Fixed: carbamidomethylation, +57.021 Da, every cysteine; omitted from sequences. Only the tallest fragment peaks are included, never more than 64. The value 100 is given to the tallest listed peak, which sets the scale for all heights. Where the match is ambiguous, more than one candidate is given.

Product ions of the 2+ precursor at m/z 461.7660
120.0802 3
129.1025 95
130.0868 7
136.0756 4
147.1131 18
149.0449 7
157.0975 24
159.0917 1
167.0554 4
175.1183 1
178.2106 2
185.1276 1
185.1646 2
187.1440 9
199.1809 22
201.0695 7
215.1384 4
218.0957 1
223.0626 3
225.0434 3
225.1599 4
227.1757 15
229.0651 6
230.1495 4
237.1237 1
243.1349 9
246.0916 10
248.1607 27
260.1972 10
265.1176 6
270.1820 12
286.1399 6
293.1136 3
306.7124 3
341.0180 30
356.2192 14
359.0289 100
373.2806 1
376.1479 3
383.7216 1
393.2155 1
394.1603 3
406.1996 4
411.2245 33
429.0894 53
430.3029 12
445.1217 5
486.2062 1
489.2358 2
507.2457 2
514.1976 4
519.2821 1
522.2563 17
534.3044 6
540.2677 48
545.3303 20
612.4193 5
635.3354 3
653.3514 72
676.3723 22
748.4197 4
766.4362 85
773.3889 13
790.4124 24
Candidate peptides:
1. GVLLEYTK 99%
Chemical formula: C43H71N9O13
Calculated monoisotopic mass: 921.5171 Da
Precursor error: +0.3 ppm
Explained intensity: 59%
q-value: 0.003
Protein: Conserved oligomeric Golgi complex subunit 6 (LOC113493469, A0A7E5VG51)
Protein positions: 61-68
Taxon: Trichoplusia ni
Precursor neutral mass: 921.517 Da
Peak identities: a2+ (129.10), y1-NH3+ (130.09), immonium Y (136.08), y1+ (147.11), b2+ (157.10), LL-CO internal (199.18), LE-CO internal (215.14), LL internal (227.18), y2-H2O+ (230.15), YT-CO internal (237.12), LE internal (243.13), y2+ (248.16), YT internal (265.12), b3+ (270.18), EY internal (293.11), LLE internal (356.22), EYT-H2O internal (376.15), y6++ (383.72), y3-H2O+ (393.22), EYT internal (394.16), LEY internal (406.20), y3+ (411.22), LEYT internal (507.25), LLEY internal (519.28), y4-H2O+ (522.26), y4+ (540.27), y5-H2O+ (635.34), y5+ (653.35), y6-H2O+ (748.42), y6+ (766.44)

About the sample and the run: The study's record names Spodoptera frugiperda and Trichoplusia ni. Sample conditions: strain: High Five; material: cells; extract: tryptic peptides, high pH reversed-phase prefractionated; method: MaxQuant Andromeda peak list, HCD FTMS. The protease here was trypsin. Multiply charged fragments may be listed at their singly charged m/z, since the data were charge-deconvoluted.